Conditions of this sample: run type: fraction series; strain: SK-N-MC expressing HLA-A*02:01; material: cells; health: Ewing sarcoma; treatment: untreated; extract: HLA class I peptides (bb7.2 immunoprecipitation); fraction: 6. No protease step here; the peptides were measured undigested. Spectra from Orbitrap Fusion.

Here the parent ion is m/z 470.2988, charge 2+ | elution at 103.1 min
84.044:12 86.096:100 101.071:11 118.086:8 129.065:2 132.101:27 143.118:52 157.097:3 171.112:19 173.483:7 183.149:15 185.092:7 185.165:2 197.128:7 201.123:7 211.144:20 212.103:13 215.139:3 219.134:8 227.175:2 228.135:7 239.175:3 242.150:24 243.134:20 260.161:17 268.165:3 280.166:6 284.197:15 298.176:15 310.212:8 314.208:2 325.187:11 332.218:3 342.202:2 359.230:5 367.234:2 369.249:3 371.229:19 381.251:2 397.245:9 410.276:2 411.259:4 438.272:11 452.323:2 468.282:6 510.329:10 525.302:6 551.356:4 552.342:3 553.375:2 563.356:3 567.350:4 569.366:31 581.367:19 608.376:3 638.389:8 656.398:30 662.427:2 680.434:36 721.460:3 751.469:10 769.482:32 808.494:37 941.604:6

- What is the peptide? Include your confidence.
  GLISPLVQL - confident

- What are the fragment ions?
  84.044 = imm. Q-NH3; 86.096 = imm. L/I; 101.071 = imm. Q; 132.101 = y(1)+; 143.118 = a(2)+; 157.097 = int SP-CO; 171.112 = b(2)+; 183.149 = int PL-CO; 185.092 = int SP; 201.123 = int IS; 211.144 = int PL; 227.175 = int LI; 228.135 = int VQ; 242.150 = y(2)-H2O+; 243.134 = y(2)-NH3+; 260.161 = y(2)+; 280.166 = int ISP-H2O; 284.197 = b(3)+; 298.176 = int ISP; 310.212 = int PLV; 314.208 = int LIS; 342.202 = y(3)-NH3+; 359.230 = y(3)+; 371.229 = b(4)+; 397.245 = int SPLV; 411.259 = int LISP; 438.272 = int PLVQ; 468.282 = b(5)+; 552.342 = y(5)-NH3+; 553.375 = a(6)+; 563.356 = b(6)-H2O+; 569.366 = y(5)+; 581.367 = b(6)+; 638.389 = y(6)-H2O+; 656.398 = y(6)+; 662.427 = b(7)-H2O+; 680.434 = b(7)+; 751.469 = y(7)-H2O+; 769.482 = y(7)+; 808.494 = b(8)+

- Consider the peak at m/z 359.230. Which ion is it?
  m/z 359.230 is identified as y(3)+, representing the last 3 residues (VQL), charge 1+.

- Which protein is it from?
  Rap1 GTPase-GDP dissociation stimulator 1 (RAP1GDS1, P52306), residues 89 to 97.